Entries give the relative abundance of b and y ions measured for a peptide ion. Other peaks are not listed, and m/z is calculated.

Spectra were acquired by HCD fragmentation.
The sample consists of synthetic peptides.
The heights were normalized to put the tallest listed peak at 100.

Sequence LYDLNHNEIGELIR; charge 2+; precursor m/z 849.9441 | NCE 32
175.119	42	y1
277.155	23	b2
288.203	9	y2
392.182	100	b3
401.287	26	y3
500.230	1	b8++
505.266	5	b4
530.330	7	y4
540.793	49	y9++
585.283	1	b10++
587.351	62	y5
597.815	27	y10++
619.309	6	b5
649.804	2	b11++
654.357	23	y11++
700.435	48	y6
711.870	43	y12++
756.367	17	b6
793.402	27	y13++
829.478	41	y7
870.410	9	b7
943.521	99	y8
999.453	12	b8
1080.580	67	y9
1112.537	7	b9
1169.559	2	b10
1194.623	47	y10
1298.601	7	b11
1307.707	9	y11
1411.685	5	b12
1422.734	17	y12
1524.769	2	b13
1585.797	2	y13

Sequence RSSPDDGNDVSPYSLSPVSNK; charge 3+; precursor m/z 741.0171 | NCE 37
147.113	10	y1
244.140	6	b2
261.156	12	y2
272.658	1	y5++
329.643	2	b6++
331.172	30	b3
348.188	27	y3
358.154	2	b7++
415.175	2	b8++
428.225	3	b4
447.256	3	y4
472.689	17	b9++
543.252	47	b5
544.309	65	y5
546.290	10	y10++
565.739	3	b11++
631.341	37	y6
658.279	41	b6
715.301	11	b7
744.425	13	y7
829.344	12	b8
831.457	33	y8
944.370	100	b9
994.520	16	y9
1043.439	11	b10
1091.573	22	y10
1130.471	19	b11
1178.605	10	y11

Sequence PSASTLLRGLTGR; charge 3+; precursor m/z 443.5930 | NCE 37
175.119	15	y1
185.092	7	b2
232.140	3	y2
256.129	1	b3
330.201	1	y6++
333.188	4	y3
386.743	2	y7++
443.285	7	y8++
446.272	1	y4
493.809	6	y9++
503.294	18	y5
537.325	18	y10++
572.844	32	y11++
577.830	1	b12++
616.359	100	y12++

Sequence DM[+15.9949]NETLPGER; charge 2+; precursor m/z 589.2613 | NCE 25
175.119	5	y1
263.070	28	b2
361.183	5	y3
377.113	9	b3
401.209	2	y7++
458.230	100	y8++
458.236	100	y4
506.155	18	b4
531.748	3	y9++
571.320	22	y5
607.203	7	b5
672.367	39	y6
720.287	9	b6
801.410	11	y7
915.453	27	y8

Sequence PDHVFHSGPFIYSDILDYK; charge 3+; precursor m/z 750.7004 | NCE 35
147.113	100	y1
213.087	47	b2
310.176	96	y2
350.146	38	b3
367.174	10	b6++
425.203	38	y3
427.219	10	y7++
439.201	30	b8++
449.214	26	b4
487.728	18	b9++
538.287	43	y4
561.262	51	b10++
596.283	12	b5
617.804	17	b11++
651.371	23	y5
687.353	20	y11++
733.342	34	b6
766.398	19	y6
800.365	20	b14++
820.374	12	b7
853.430	41	y7
877.395	15	b8
1016.494	56	y8
1121.516	21	b10
1129.578	26	y9
1234.600	13	b11

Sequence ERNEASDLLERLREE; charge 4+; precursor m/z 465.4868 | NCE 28
148.060	1	y1
265.122	5	b4++
286.151	1	b2
300.640	3	b5++
344.156	1	b6++
351.698	2	y5++
353.205	1	y8+++
400.194	4	b3
401.670	1	b7++
416.220	5	y6++
420.558	2	y10+++
433.204	1	y3
444.237	1	y11+++
472.762	20	y7++
529.237	19	b4
529.304	23	y8++
546.288	1	y4
577.299	1	y14+++
586.817	35	y9++
600.274	7	b5
630.333	100	y10++
665.852	11	y11++
687.306	1	b6
802.333	2	b7

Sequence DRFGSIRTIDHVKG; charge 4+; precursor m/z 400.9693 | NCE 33
204.134	36	y2
220.634	32	y4++
272.135	28	b2
278.148	6	y5++
278.152	6	b7+++
282.132	2	b5++
303.203	21	y3
334.690	1	y6++
346.873	1	y9+++
375.884	2	y10+++
385.214	3	y7++
394.891	8	y11+++
416.725	20	b7++
419.204	9	b3
433.558	12	b11+++
440.262	12	y4
443.914	2	y12+++
463.264	2	y8++
466.581	2	b12+++
467.249	19	b8++
476.225	14	b4
509.279	4	b13+++
519.806	1	y9++
523.791	30	b9++
555.289	6	y5
563.257	13	b5
581.304	100	b10++
591.833	6	y11++
649.834	18	b11++
668.373	1	y6
676.341	3	b6
699.368	1	b12++
743.418	4	y13++
769.420	1	y7

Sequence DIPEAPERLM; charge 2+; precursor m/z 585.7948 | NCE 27
150.058	2	y1
229.118	7	b2
471.739	100	y8++
526.251	1	b5
645.339	18	y5
716.376	17	y6
845.419	8	y7
942.471	18	y8

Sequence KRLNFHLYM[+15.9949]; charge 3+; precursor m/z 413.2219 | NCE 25
166.053	73	y1
329.117	23	y2
398.732	46	b6++
442.201	1	y3
455.275	100	b7++
512.330	2	b4
536.806	58	b8++
555.282	1	y8++
659.399	3	b5
726.328	1	y5
796.458	6	b6

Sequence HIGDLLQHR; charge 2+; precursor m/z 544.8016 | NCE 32
175.119	11	y1
251.150	40	b2
308.172	1	b3
312.178	4	y2
419.730	1	y7++
423.199	6	b4
440.236	3	y3
476.272	7	y8++
536.283	7	b5
553.320	5	y4
649.367	2	b6
666.405	19	y5
777.425	2	b7
781.432	4	y6
838.453	100	y7
914.484	2	b8
951.537	34	y8

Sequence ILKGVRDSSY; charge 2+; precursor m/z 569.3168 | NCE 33
182.081	8	y1
227.175	9	b2
269.113	3	y2
355.270	1	b3
356.145	1	y3
391.748	1	b7++
412.292	2	b4
435.264	1	b8++
456.233	60	y8++
478.780	2	b9++
511.360	1	b5
512.775	27	y9++
627.273	6	y5
726.342	7	y6
782.488	1	b7
783.363	100	y7
869.520	1	b8
911.458	98	y8
956.552	2	b9
1024.542	19	y9

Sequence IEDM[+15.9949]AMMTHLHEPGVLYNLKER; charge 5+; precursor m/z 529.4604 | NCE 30
175.119	15	y1
243.134	45	b2
273.174	4	y4++
304.162	14	y2
330.195	9	y5++
358.161	8	b3
396.896	65	y10+++
411.727	27	y6++
432.257	30	y3
468.269	30	y7++
485.597	5	y12+++
505.196	7	b4
517.803	4	y8++
523.291	9	y13+++
545.341	16	y4
546.314	24	y9++
568.978	20	y14+++
576.233	13	b5
594.840	100	y10++
602.660	38	y15+++
646.340	58	y16+++
659.383	42	y5
690.020	45	y17+++
713.699	48	y18+++
727.891	16	y12++
784.433	12	y13++
822.447	34	y6
903.487	7	y15++
935.531	19	y7
1188.674	12	y10

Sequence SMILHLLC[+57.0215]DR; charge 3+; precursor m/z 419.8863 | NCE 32
175.119	25	y1
219.080	12	b2
290.146	4	y2
332.164	1	b3
407.205	99	y6++
450.177	23	y3
463.747	19	y7++
520.289	8	y8++
563.261	76	y4
582.307	1	b5
585.810	2	y9++
676.345	100	y5
813.404	45	y6
926.488	9	y7

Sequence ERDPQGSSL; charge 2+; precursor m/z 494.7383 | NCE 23
132.102	39	y1
219.134	97	y2
286.151	9	b2
306.166	12	y3
342.159	6	b6++
363.187	14	y4
385.675	12	b7++
401.178	15	b3
429.191	17	b8++
588.299	10	y6
626.289	62	b5
683.311	35	b6
770.343	100	b7
857.375	39	b8